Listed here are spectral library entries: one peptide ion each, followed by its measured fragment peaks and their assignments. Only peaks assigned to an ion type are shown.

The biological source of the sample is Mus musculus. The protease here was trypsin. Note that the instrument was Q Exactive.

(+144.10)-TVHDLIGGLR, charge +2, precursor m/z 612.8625
110.07 386 [imm H]
145.11 899 [whole tag]
158.09 151 [y1-NH3]
175.12 672 [y1]
218.16 318 [a1]
246.16 492 [b1]
345.23 345 [b2]
366.18 105 [internal HDL]
385.22 133 [y4-NH3]
402.24 261 [y4]
440.75 177 [b7++]
454.29 121 [a3]
482.29 115 [b3]
515.33 236 [y5]
597.31 390 [b4]
603.86 110 [parent-H2O++]
628.41 1000 [y6]
710.40 149 [b5]
743.44 694 [y7]
863.47 168 [y8-NH3]
880.50 837 [b7]
979.57 530 [y9]
Confidence: 99%

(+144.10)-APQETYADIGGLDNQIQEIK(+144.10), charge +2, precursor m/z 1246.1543
136.07 86 [imm Y]
145.11 406 [whole tag]
188.15 205 [a1]
216.15 344 [b1]
291.21 1000 [y1]
355.16 516 [internal PQE]
404.30 561 [y2]
441.26 222 [b3]
456.21 215 [internal PQET]
515.33 179 [y3-H2O]
533.34 225 [y3]
542.31 84 [a4]
570.30 219 [b4]
643.39 112 [y4-H2O]
644.37 200 [y4-NH3]
653.34 240 [b5-H2O]
661.40 279 [y4]
671.35 94 [b5]
774.49 144 [y5]
905.44 144 [b7]
1016.59 156 [y7]
1020.47 337 [b8]
Confidence: 99%